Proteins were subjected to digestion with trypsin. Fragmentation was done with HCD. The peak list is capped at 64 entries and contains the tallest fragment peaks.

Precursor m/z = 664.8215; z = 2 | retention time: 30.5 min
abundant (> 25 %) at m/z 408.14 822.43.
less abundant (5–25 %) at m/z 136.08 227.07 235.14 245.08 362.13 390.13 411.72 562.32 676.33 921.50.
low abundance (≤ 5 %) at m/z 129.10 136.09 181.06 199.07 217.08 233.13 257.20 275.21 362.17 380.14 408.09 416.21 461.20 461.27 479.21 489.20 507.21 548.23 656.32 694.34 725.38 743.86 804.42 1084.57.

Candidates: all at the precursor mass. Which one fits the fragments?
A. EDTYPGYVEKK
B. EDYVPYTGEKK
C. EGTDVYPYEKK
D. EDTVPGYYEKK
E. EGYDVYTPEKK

(B)
Matches (b and y ions) = 3 for A, 11 for B, 1 for C, 3 for D and 1 for E.

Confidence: very high, 99%
Fragment assignments:
y2 275.21
y4 461.27
y5 562.32
y6 725.38
y7 822.43
y7^2+ 411.72
y8 921.50
y9 1084.57
b2 245.08
b3 408.14
b4 507.21
y1-H2O 129.10
y2-H2O 257.20
y7-H2O 804.42
b2-H2O 227.07
b3-H2O 390.13
b4-H2O 489.20
a2 217.08
a3 380.14
a4 479.21
int(PYT) 362.17
int(TGEK) 416.21
int(PYTGE) 548.23
int(PYTGEK) 676.33
immonium Y 136.08